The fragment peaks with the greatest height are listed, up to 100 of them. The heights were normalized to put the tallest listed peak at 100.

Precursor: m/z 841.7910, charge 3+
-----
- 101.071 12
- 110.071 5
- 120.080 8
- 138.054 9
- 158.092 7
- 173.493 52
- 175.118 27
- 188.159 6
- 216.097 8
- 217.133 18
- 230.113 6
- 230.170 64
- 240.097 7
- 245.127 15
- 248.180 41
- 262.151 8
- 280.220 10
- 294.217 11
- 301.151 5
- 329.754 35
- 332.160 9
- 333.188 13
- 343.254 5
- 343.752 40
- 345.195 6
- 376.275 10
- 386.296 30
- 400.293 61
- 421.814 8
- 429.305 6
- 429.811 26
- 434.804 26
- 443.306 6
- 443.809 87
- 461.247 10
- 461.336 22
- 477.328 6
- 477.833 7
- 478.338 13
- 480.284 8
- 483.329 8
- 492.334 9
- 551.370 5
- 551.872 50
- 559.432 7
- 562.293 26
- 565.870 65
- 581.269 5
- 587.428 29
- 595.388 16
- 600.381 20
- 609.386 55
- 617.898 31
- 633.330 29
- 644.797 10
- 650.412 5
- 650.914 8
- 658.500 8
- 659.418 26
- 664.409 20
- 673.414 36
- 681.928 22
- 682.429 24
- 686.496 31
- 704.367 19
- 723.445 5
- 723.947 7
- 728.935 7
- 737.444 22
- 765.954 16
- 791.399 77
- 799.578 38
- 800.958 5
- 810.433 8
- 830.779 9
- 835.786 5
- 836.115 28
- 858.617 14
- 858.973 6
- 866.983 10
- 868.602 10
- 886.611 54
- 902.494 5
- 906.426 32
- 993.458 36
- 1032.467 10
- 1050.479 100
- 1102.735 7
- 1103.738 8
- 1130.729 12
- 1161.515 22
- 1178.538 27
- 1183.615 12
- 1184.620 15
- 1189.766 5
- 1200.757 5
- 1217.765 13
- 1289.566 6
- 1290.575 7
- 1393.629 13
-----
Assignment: (+229.16)-K(+229.16)VLSPFSQQGSDSAATQASR (very high)
Mods: a TMT 6/10/11-plex tag on the N-terminus and a TMT 6/10/11-plex tag on K1
Monoisotopic mass: 2522.3495 Da
Mass error: +0.7 ppm
Bonds covered: 19 of 19
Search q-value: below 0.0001
Labelled peaks: [(1050.479, "y11+"), (443.809, "b4++"), (791.399, "y8+"), (565.870, "b6++"), (230.170, "tag ion"), (400.293, "b3++"), (609.386, "b7++"), (886.611, "b4+"), (343.752, "b2++"), (799.578, "b3+"), (673.414, "b8++"), (993.458, "y10+"), (906.426, "y9+"), (686.496, "b2+"), (633.330, "y6+"), (587.428, "b1+"), (836.115, "precursor-NH3+++"), (175.118, "y1+"), (1178.538, "y12+"), (562.293, "y5+"), (434.804, "b4-H2O++"), (737.444, "b9++"), (1161.515, "y12-NH3+"), (664.409, "b8-H2O++"), (600.381, "b7-H2O++"), (704.367, "y7+"), (765.954, "b10++"), (245.127, "y2-NH3+"), (858.617, "a4+"), (1217.765, "b7+"), (1393.629, "y14+"), (333.188, "y3+"), (1130.729, "b6+"), (101.071, "immonium Q"), (294.217, "b1++"), (866.983, "b12++"), (868.602, "b4-H2O+"), (1032.467, "y11-H2O+"), (461.247, "y4+"), (644.797, "y13-H2O++"), (492.334, "b5++"), (332.160, "int(SPF)"), (262.151, "y2+"), (216.097, "int(SQ)"), (120.080, "immonium F"), (1103.738, "a6+ isotope"), (658.500, "a2+"), (483.329, "b5-H2O++"), (559.432, "a1+"), (158.092, "y1-NH3+"), (1290.575, "y13-NH3+ isotope"), (728.935, "b9-NH3++"), (1102.735, "a6+"), (230.113, "int(TQ)"), (1289.566, "y13-NH3+"), (835.786, "precursor-H2O+++"), (800.958, "b11-NH3++"), (301.151, "int(ATQ)"), (1189.766, "a7+")]

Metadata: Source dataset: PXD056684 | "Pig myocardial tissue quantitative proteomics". Species of origin: Sus scrofa domesticus. The protein sample was treated with trypsin for digestion. Mass spectrometer Orbitrap Fusion, fragmentation HCD.